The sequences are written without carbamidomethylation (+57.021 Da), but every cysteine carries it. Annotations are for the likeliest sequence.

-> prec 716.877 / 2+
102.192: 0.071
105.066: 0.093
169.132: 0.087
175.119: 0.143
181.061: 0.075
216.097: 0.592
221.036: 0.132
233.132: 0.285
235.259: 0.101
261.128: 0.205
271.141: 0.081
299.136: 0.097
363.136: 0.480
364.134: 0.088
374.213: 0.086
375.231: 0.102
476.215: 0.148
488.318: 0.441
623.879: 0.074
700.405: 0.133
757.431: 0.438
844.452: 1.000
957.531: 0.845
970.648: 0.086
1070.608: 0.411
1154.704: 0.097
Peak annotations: y1 +R 175.119, y3 +LS 375.231, y4 +I 488.318, y6 +PD 700.405, y7 +G 757.431, y8 +S 844.452, y9 +L 957.531, y10 +I 1070.608, b2 +SQ 216.097, b3 +M[Oxidation] 363.136, b4 +I 476.215, b3-CH4SO 299.136, M[Oxidation]I-CO internal 233.132, M[Oxidation]I internal 261.128
Putative IDs:
1. SQM[Oxidation]ILSGPDILSR (very high)
Chemical formula: C60H105N17O21S
Calculated mass: 1431.7392 Da
Bond coverage: 9 of 12
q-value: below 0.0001
Observed mass: 1431.739 Da

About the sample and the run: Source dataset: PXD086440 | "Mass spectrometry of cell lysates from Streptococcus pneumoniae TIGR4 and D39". Organisms in this study: Streptococcus pneumoniae TIGR4 and Streptococcus pneumoniae D39. Recorded for this sample: strain: D39; genotype: wild type; material: cell lysate; extract: size-exclusion fractions 4-5, >10 kDa, SDS-PAGE band. The proteins had been digested by trypsin. Note that the instrument was Q Exactive HF.